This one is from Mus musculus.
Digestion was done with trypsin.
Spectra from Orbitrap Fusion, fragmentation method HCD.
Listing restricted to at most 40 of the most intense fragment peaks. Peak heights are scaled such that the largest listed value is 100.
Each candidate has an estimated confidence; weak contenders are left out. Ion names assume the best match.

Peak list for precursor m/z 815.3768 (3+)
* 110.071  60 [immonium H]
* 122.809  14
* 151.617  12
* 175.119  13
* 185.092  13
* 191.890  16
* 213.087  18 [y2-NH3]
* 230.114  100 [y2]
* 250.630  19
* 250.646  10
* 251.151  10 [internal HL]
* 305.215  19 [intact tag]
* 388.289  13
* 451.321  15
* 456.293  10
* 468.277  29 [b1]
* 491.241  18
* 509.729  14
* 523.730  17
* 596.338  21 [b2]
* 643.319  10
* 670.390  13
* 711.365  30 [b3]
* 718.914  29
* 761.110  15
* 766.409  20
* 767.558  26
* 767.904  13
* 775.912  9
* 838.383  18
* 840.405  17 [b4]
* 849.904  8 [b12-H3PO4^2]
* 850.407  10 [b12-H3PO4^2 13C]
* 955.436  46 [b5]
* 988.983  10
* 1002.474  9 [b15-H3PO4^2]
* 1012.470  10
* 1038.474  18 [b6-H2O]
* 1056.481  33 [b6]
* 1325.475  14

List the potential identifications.
  [TMTpro]-YQDEDTPPLEHS[Phospho]PAHLPN | 99%

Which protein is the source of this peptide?
Disks large homolog 4 (Dlg4, Q62108), residues 14 to 31; it is shared, with other genes numbering 3.

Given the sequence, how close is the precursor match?
The calculated m/z comes out at 815.3745, for an error of +2.8 ppm.

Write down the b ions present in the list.
b1, b2, b3, b4, b5 and b6.

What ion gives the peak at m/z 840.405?
The peak at m/z 840.405 is the ion b4, which here means the first 4 residues (YQDE), charge 1+.